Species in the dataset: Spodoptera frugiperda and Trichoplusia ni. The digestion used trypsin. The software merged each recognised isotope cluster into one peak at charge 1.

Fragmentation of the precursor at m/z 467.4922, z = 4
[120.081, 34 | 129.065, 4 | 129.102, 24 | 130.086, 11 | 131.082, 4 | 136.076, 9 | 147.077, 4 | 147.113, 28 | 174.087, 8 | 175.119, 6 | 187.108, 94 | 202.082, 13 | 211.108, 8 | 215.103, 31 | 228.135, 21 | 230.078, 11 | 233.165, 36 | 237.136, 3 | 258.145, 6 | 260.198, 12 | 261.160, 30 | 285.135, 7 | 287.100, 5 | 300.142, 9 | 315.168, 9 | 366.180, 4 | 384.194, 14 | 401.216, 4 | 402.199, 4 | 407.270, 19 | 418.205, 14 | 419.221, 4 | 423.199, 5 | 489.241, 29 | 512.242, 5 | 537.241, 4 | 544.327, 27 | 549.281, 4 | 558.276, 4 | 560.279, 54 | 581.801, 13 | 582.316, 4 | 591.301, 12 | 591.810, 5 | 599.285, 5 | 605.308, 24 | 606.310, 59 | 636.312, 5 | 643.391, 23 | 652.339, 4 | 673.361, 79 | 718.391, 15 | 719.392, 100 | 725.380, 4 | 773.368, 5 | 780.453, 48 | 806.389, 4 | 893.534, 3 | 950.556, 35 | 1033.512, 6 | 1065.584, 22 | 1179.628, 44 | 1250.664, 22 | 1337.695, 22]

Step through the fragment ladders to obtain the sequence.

Precursor m/z 467.4922 at 4+ works out to 1865.940 Da neutral mass.

y ions, from the C-terminus, starting at water plus a proton (19.018):
y1 147.113: +128.095 = K
y2 260.198: +113.085 = L/I
y3 407.270: +147.072 = F
y4 544.327: +137.057 = H
y5 643.391: +99.064 = V
y6 780.453: +137.062 = H
y7 893.534: +113.081 = L/I
y8 950.556: +57.022 = G
y9 1065.584: +115.028 = D
y10 1179.628: +114.044 = N
y11 1250.664: +71.036 = A
y12 1337.695: +87.031 = S
From the last y ion to the whole peptide (MH+): 529.25 = residues not identified by this step

The b ions, taken from the N-terminus, build up from a proton (1.007):
b2 228.135: +227.128 = possibly A + R, or L/I + N, or Q + V (order not shown)
b3 315.168: +87.033 = S
b4 402.199: +87.031 = S

From b 402.199, y 1337.695 and the neutral mass: 128.06 = Q

Result: (227.128 Da)SSQSANDGLHVHFLK, incomplete where a mass is shown. I and L are not distinguished.

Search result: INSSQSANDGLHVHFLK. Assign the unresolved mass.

227.128 Da is IN, whose residues add up to 227.127.
Its calculated mass is 1865.938 Da, and the precursor gives 1865.940.

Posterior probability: 99%
Explained peaks:
ion	m/z
immonium F	120.08
y1-H2O	129.10
y1-NH3	130.09
y1	147.11
b2-NH3	211.11
b2	228.14
y2	260.20
internal NDG	287.10
b3	315.17
b4-H2O	384.19
b4	402.20
y3	407.27
internal DGLH	423.20
b5-H2O	512.24
y4	544.33
y10-NH3 2+	581.80
b6-H2O	599.29
y5	643.39
y6	780.45
y7	893.53
y8	950.56
y9	1065.58
y10	1179.63
y11	1250.66
y12	1337.70